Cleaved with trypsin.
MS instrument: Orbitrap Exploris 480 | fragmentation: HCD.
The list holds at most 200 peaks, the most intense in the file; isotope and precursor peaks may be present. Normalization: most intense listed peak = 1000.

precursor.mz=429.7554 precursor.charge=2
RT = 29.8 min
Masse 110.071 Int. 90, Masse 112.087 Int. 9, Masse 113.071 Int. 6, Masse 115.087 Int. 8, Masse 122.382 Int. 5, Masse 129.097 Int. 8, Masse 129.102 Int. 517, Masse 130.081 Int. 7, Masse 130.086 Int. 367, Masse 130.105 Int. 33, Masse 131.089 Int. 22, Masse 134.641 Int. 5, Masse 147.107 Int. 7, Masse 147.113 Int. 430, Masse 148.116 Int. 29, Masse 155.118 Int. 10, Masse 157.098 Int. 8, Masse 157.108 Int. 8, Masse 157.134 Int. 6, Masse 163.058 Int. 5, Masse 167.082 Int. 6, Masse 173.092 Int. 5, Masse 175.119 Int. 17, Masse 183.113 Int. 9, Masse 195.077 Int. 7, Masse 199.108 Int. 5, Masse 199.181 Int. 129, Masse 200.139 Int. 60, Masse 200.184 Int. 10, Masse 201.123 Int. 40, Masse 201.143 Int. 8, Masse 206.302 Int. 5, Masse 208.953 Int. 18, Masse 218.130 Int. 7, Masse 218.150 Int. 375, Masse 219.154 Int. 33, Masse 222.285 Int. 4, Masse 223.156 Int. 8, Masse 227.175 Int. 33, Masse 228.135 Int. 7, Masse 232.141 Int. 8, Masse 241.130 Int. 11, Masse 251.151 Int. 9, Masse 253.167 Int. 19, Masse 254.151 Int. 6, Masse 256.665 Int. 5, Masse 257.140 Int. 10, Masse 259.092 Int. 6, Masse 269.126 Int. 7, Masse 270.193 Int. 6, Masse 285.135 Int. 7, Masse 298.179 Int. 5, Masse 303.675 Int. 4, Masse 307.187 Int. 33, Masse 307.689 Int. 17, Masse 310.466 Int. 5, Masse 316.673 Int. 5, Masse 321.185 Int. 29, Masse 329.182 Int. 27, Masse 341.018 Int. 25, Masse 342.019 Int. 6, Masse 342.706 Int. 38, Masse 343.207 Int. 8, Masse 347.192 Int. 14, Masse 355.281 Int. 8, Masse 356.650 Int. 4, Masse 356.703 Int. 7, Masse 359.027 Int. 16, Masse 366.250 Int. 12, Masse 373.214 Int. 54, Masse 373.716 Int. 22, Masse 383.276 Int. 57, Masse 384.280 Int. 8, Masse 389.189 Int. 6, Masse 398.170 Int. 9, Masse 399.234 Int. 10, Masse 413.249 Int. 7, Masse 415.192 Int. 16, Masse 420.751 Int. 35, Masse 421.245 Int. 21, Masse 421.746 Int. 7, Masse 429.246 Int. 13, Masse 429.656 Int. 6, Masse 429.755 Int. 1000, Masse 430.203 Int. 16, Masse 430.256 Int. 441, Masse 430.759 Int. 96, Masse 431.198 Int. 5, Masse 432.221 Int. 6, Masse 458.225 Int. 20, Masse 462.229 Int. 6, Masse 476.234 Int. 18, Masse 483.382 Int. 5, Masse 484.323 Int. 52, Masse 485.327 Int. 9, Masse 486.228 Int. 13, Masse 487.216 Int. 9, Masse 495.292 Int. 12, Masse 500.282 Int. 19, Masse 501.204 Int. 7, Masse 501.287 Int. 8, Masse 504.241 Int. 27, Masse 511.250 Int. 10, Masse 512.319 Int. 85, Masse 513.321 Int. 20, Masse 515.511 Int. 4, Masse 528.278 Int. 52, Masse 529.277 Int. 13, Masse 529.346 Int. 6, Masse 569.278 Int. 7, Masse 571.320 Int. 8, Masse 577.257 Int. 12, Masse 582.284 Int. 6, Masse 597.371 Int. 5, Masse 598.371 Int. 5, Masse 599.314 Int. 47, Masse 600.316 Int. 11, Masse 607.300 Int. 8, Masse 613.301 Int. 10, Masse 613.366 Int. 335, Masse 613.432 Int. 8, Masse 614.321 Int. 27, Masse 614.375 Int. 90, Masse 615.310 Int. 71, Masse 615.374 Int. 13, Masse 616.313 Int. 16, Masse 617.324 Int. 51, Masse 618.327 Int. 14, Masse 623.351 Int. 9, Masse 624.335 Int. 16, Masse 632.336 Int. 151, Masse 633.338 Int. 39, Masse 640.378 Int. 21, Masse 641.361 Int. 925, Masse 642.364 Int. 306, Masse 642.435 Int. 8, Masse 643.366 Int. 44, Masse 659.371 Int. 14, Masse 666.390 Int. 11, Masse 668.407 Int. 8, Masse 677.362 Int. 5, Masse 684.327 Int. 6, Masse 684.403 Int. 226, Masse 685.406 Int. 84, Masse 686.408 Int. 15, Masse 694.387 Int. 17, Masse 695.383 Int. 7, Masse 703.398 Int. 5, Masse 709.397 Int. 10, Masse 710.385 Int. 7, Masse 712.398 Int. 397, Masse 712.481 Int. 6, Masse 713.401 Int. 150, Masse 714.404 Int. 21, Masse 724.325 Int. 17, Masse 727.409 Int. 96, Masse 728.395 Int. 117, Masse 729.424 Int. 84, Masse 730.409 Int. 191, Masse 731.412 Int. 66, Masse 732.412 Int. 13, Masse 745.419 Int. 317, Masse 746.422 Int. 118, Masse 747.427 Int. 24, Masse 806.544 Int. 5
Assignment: ILREEAK (confidence 75%) / LLREEAK (confidence 20%)
The sequence fits with Ile and with Leu.
Measured neutral mass: 857.496 Da
Ion assignments (best match):
112.087: Imm-R-NH3
129.102: y1-H2O
130.086: y1-NH3
130.105: y1-H2O 13C
131.089: y1-NH3 13C
147.113: y1
148.116: y1 13C
199.181: a2
200.139: y2-H2O
200.184: a2 13C
201.123: y2-NH3
201.143: y2-H2O 13C
218.150: y2
219.154: y2 13C
227.175: b2
256.665: b4++
259.092: internal EE
270.193: internal LR
316.673: y5++
321.185: b5++
329.182: y3-H2O
347.192: y3
355.281: a3
356.703: b6++
366.250: b3-NH3
373.214: y6++
373.716: y6++ 13C
383.276: b3
384.280: b3 13C
399.234: internal LRE
415.192: internal REE
420.751: parent-H2O++
421.245: parent-NH3++
421.746: parent-NH3++ 13C
429.755: parent++
430.256: parent++ 13C
430.759: parent++ 13C2
458.225: y4-H2O
476.234: y4
484.323: a4
485.327: a4 13C
486.228: internal REEA
495.292: b4-NH3
512.319: b4
513.321: b4 13C
528.278: internal LREE
529.277: internal LREE 13C
613.366: a5
614.321: y5-H2O
614.375: a5 13C
615.310: y5-NH3
615.374: a5 13C2
616.313: y5-NH3 13C
623.351: b5-H2O
624.335: b5-NH3
632.336: y5
633.338: y5 13C
641.361: b5
642.364: b5 13C
643.366: b5 13C2
684.403: a6
685.406: a6 13C
686.408: a6 13C2
694.387: b6-H2O
712.398: b6
713.401: b6 13C
714.404: b6 13C2
727.409: y6-H2O
728.395: y6-NH3
745.419: y6
746.422: y6 13C
747.427: y6 13C2